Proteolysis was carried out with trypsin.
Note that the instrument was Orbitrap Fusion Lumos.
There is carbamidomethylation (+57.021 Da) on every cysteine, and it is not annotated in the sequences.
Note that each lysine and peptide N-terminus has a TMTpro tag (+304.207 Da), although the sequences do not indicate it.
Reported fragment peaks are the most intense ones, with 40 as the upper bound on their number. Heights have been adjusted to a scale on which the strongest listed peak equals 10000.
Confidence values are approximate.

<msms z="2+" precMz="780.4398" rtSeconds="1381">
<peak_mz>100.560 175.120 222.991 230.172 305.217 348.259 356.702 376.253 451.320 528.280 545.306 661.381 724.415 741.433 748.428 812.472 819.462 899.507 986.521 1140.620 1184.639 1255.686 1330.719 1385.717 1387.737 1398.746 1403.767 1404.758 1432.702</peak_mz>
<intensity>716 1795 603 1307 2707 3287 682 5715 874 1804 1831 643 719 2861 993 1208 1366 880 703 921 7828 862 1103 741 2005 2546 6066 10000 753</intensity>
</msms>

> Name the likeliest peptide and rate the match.
1. APTSSAPVPATTR (prob. 0.99)

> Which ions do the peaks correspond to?
175.120 y1, 545.306 y5, 741.433 y7, 812.472 y8, 899.507 y9, 986.521 y10, 1184.639 y12, 376.253 b1, 661.381 b4, 748.428 b5, 819.462 b6, 528.280 y5-NH3, 724.415 y7-NH3, 348.259 a1, 305.217 cleaved tag